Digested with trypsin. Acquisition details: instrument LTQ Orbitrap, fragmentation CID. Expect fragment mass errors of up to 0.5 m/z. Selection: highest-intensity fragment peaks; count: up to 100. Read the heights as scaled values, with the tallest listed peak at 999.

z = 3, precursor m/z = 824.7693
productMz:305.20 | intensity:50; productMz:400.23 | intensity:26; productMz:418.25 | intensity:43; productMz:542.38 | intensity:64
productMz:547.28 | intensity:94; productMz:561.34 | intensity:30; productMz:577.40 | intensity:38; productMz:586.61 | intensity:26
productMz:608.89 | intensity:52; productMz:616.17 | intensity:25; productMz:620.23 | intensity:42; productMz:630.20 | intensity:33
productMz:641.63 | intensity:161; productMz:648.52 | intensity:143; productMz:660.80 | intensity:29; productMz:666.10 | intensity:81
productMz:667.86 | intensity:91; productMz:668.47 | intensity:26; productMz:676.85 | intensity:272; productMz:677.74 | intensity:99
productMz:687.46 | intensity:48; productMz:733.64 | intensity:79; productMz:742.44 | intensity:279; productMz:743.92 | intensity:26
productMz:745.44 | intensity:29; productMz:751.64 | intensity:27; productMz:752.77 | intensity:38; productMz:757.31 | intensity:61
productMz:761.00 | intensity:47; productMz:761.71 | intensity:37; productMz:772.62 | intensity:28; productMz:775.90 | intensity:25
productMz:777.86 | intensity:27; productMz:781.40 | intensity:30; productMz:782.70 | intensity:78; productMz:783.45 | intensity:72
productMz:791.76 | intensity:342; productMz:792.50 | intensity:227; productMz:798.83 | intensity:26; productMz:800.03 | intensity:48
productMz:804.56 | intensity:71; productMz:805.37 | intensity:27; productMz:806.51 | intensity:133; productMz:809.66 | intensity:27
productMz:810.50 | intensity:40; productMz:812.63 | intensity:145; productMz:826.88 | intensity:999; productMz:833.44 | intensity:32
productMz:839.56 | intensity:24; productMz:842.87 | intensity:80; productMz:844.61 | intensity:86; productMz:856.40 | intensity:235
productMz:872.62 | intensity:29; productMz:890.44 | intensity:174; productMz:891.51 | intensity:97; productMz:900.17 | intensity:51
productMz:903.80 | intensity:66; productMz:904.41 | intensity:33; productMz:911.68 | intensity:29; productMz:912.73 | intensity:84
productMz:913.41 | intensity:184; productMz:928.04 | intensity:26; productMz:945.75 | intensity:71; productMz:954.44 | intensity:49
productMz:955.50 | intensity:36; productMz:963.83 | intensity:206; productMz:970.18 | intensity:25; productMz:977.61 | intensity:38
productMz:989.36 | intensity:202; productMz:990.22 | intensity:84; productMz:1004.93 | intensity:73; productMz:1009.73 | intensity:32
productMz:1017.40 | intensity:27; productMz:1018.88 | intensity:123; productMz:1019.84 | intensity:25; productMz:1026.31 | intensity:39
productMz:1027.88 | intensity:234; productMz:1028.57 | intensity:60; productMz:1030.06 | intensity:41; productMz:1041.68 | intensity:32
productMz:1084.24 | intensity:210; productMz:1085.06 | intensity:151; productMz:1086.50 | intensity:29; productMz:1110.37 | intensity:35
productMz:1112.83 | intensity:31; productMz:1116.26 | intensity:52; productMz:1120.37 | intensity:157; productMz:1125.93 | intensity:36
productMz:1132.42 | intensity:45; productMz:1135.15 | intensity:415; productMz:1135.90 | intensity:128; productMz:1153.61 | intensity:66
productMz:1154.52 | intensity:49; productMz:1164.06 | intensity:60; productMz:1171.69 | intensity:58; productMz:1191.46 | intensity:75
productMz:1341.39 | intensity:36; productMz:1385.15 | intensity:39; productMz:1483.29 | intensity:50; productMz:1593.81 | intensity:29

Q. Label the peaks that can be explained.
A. {"y3": 305.20, "y4": 418.25, "y5": 547.28, "y6": 648.52, "y8": 890.44, "y9": 989.36, "y10": 1120.37, "y11": 1191.46, "b11": 1153.61, "b11 2+": 577.40, "b12 2+": 641.63, "b13 2+": 676.85, "b14 2+": 742.44, "b15 2+": 791.76, "b16 2+": 856.40, "b17 2+": 913.41, "b18 2+": 963.83, "b19 2+": 1027.88, "b21 2+": 1135.15, "y4-H2O": 400.23, "b7-H2O": 745.44, "b13-H2O 2+": 667.86, "b19-H2O 2+": 1018.88, "y8 M+1": 891.51, "y9 M+1": 990.22, "b11 M+1": 1154.52}

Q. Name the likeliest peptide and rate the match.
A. EIGRPLPFGDAQAMVELTELTGK (0.99)

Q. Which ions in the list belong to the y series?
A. y3, y4, y5, y6, y8, y9, y10 and y11.

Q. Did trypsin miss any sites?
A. Missed cleavages: none.